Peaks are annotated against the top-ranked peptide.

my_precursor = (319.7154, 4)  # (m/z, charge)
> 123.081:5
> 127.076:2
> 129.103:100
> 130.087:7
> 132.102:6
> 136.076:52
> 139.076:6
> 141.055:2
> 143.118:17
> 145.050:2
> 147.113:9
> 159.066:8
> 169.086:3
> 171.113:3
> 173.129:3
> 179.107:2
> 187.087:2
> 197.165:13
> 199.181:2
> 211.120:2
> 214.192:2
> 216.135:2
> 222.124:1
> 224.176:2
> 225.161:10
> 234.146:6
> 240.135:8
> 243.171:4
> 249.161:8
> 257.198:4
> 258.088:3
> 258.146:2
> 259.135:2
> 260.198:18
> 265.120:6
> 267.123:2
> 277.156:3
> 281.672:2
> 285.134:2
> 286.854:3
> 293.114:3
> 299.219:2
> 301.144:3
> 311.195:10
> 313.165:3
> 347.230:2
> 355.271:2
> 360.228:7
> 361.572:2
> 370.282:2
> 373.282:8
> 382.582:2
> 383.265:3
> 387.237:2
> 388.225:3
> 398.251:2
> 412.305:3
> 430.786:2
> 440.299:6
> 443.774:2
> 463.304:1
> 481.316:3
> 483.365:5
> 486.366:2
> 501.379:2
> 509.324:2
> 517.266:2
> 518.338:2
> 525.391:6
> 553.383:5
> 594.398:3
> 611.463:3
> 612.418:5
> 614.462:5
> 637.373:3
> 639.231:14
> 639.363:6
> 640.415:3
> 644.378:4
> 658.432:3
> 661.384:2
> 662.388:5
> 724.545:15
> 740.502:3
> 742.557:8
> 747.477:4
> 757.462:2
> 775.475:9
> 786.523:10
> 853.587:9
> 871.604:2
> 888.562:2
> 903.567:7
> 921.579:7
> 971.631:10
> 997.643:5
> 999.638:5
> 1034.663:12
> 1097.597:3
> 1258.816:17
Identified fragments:
  132.102 y1
  260.198 y2
  373.282 y3
  486.366 y4
  614.462 y5
  742.557 y6
  871.604 y7
  1034.663 y8
  662.388 b5
  903.567 b7
  243.171 y2-NH3
  355.271 y3-H2O
  299.219 y5-NH3^2+
  853.587 y7-H2O
  509.324 y8-NH3^2+
  224.176 b2-H2O
  225.161 b2-NH3
  387.237 b3-H2O
  388.225 b3-NH3
  517.266 b4-NH3
  259.135 b4-NH3^2+
  644.378 b5-H2O
  443.774 b7-NH3^2+
  214.192 a2
  370.282 int. KKL
  483.365 int. KKLL
  136.076 Imm-Y
Putative peptide: KLYEKKLLKL (0.99)
Precursor error: -0.1 ppm
Matched intensity: 29%
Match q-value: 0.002
Measured neutral mass: 1274.832 Da
Order not fixed by the main ion series: K1-L2

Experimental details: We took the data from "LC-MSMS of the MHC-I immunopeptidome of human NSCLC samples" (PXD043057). The sample is from Homo sapiens. Sample conditions: material: lung tumor tissue; clinical group: non-small cell lung carcinoma; extract: MHC class I immunoprecipitation (W6/32), eluted peptides. Digestion enzyme: none used. Acquisition instrument: orbitrap.